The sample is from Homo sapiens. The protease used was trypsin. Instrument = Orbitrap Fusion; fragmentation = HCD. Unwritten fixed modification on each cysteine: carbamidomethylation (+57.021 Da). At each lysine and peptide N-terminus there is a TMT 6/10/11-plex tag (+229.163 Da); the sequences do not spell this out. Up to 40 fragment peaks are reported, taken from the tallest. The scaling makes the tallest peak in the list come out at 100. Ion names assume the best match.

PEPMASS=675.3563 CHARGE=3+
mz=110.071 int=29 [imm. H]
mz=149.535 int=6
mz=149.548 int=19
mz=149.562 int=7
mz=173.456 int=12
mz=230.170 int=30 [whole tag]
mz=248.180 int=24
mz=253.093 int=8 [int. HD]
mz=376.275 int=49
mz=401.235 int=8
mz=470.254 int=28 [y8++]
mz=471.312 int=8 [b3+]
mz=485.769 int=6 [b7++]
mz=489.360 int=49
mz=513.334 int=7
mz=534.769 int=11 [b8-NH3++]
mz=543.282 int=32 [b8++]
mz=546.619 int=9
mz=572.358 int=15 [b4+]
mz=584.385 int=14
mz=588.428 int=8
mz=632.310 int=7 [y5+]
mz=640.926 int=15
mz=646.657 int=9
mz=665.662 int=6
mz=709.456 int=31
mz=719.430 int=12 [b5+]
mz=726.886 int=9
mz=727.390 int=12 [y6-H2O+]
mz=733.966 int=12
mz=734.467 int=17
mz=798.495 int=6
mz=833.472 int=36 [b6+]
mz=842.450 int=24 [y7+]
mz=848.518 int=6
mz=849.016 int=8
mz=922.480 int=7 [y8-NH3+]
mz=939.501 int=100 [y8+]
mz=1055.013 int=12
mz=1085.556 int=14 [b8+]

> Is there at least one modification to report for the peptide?
None to report.

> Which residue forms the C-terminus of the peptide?
Arginine (R)

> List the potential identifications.
AGLTFNHDPPLSQNQR 99%